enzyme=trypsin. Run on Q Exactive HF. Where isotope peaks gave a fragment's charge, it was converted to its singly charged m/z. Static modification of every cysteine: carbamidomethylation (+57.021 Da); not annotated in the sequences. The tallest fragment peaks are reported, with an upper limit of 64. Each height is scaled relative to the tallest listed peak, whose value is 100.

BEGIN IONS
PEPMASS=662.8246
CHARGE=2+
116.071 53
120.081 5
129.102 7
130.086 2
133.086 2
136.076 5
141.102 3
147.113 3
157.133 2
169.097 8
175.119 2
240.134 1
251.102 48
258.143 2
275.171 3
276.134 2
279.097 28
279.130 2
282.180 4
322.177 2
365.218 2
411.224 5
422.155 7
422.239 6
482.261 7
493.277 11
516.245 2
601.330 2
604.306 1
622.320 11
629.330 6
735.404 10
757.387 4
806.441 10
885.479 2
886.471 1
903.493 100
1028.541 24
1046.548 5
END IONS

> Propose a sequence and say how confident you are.
DYE[+14.0157]PAIEAFQK
Assignment confidence: 0.90

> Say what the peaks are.
mz,ion
120.08,immonium F
129.10,y_1-H2O+
130.09,y_1-NH3+
136.08,immonium Y
141.10,internal PA-CO
147.11,y_1+
169.10,internal PA
251.10,a_2+
258.14,y_2-NH3+
275.17,y_2+
276.13,internal FQ
279.10,b_2+
282.18,internal PAI
411.22,internal PAIE
422.16,b_3+
422.24,y_3+
482.26,internal PAIEA
493.28,y_4+
604.31,y_5-H2O+
622.32,y_5+
629.33,internal PAIEAF
735.40,y_6+
806.44,y_7+
885.48,y_8-H2O+
886.47,y_8-NH3+
903.49,y_8+
1028.54,y_9-H2O+
1046.55,y_9+